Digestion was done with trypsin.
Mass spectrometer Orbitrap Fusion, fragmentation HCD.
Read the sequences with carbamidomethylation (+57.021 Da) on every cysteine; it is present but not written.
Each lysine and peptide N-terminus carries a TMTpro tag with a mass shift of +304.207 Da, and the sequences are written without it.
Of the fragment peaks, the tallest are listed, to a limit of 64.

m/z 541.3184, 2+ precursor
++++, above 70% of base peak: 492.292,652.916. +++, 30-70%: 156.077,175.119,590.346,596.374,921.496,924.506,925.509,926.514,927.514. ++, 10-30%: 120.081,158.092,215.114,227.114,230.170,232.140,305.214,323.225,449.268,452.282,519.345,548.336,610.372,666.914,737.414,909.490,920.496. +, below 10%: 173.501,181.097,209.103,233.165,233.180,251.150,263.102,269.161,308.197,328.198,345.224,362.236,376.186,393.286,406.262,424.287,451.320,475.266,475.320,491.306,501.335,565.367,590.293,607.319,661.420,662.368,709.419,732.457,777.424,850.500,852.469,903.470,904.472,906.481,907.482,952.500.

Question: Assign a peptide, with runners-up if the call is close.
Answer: GIDFIGR
Estimated confidence: 99%

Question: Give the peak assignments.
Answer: 120.081: Imm-F; 158.092: y1-NH3+; 175.119: y1+; 215.114: y2-NH3+; 232.140: y2+; 305.214: tag ion; 328.198: y3-NH3+; 345.224: y3+; 362.236: b1+; 376.186: IDF internal; 475.266: y4-NH3+; 475.320: b2+; 492.292: y4+; 590.293: y5-NH3+; 590.346: b3+; 607.319: y5+; 709.419: a4+; 737.414: b4+; 850.500: b5+

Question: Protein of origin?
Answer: Pyruvate dehydrogenase phosphatase regulatory subunit, mitochondrial (Pdpr, A0A8I5ZQQ3), residues 795 to 801.